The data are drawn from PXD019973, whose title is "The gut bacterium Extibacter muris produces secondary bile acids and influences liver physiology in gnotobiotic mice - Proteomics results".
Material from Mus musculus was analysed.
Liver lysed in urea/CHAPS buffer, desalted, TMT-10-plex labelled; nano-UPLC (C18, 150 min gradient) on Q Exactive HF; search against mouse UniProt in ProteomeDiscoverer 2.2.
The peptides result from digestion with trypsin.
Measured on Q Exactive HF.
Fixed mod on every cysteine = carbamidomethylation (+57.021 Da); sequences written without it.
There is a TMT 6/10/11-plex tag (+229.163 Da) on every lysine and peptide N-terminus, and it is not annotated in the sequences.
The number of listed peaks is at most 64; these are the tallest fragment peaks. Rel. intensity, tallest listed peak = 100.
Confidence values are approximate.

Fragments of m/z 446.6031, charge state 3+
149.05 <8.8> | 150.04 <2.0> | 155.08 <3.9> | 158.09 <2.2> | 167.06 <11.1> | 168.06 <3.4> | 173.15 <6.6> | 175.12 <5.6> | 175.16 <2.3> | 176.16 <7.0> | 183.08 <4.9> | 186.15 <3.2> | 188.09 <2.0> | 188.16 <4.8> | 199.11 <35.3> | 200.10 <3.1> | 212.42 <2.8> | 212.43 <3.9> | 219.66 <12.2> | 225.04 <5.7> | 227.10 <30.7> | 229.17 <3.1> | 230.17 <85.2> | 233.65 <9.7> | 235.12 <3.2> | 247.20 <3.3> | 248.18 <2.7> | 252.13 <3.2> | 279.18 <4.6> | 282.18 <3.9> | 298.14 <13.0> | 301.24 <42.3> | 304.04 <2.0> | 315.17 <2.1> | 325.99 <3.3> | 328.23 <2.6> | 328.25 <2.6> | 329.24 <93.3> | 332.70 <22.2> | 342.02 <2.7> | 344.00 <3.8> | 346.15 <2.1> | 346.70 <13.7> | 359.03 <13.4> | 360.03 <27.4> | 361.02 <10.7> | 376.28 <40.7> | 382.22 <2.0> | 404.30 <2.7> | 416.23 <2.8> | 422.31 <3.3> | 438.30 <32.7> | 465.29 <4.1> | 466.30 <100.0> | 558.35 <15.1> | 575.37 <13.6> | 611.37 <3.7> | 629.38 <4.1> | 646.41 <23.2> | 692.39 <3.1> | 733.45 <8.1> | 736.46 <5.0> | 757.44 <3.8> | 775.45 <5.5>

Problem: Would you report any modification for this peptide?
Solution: Modifications to report: none.

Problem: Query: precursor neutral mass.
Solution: Evaluating 3 × (m/z − 1.00728) gives 1336.787 Da.

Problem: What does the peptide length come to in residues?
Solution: 8 residues in total.

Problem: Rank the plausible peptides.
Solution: VHPEAQAK (prob. 99%)

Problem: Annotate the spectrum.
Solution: PE-CO internal (199.11) | AQ internal (200.10) | PE internal (227.10) | tag ion (230.17) | b2(2+) (233.65) | HP internal (235.12) | b3(2+) (282.18) | PEA internal (298.14) | a1 (301.24) | b1 (329.24) | b4(2+) (346.70) | y1 (376.28) | b5(2+) (382.22) | a2 (438.30) | b2 (466.30) | y3-NH3 (558.35) | y3 (575.37) | y4-NH3 (629.38) | y4 (646.41) | b4 (692.39) | y5-H2O (757.44) | y5 (775.45)

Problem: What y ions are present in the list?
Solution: y1, y3, y4 and y5.

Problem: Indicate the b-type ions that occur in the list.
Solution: b1, b2, b3, b4 and b5.

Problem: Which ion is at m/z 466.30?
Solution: m/z 466.30, ion b2, the first 2 residues (VH), charge 1+.